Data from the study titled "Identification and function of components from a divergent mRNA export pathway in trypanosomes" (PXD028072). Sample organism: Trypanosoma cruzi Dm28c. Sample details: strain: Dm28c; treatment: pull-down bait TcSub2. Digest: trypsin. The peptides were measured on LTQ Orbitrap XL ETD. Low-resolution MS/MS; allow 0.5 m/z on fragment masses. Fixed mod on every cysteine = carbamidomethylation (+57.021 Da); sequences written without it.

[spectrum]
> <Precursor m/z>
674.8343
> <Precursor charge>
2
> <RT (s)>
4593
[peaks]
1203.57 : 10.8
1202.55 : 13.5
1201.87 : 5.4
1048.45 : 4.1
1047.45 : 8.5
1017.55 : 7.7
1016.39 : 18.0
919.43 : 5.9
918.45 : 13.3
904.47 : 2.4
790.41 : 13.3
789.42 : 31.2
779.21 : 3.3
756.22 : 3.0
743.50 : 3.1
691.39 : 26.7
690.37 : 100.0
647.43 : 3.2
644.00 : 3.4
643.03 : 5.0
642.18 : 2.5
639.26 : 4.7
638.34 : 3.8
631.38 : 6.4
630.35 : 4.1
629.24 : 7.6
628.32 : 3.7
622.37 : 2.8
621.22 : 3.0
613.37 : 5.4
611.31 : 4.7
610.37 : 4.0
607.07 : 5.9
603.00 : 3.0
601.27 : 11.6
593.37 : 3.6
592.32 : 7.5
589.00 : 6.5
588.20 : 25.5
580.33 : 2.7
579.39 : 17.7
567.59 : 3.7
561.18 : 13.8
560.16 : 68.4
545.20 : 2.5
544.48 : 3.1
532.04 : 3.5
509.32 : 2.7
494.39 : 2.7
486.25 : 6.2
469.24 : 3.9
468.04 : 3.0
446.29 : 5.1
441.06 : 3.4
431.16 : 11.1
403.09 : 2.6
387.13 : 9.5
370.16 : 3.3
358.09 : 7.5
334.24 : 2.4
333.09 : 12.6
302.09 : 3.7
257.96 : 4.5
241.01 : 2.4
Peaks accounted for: y2 +WK 333.09, y3 +L 446.29, y5 +PF 690.37, y6 +V 789.42, y7 +E 918.45, y8 +E 1047.45, y9 2+ +Q 588.20, b2 +[+42.0106]-MQ 302.09, b3 +E 431.16, b4 +E 560.16, b6 +VP 756.22, b8 +FL 1016.39, b9 +W 1202.55, y9-H2O 2+ 579.39, b5-NH3 642.18, a3 403.09, b4 isotope 561.18, y5 isotope 691.39, y6 isotope 790.41, y7 isotope 919.43, b8 isotope 1017.55, y8 isotope 1048.45, b9 isotope 1203.57
Sequences that fit:
  [+42.0106]-MQEEVPFLWK (0.99)
Calculated monoisotopic mass: 1347.6533 Da
Precursor error: +0.5 ppm
Bonds covered: 9 of 9
Residues the ladder does not order: none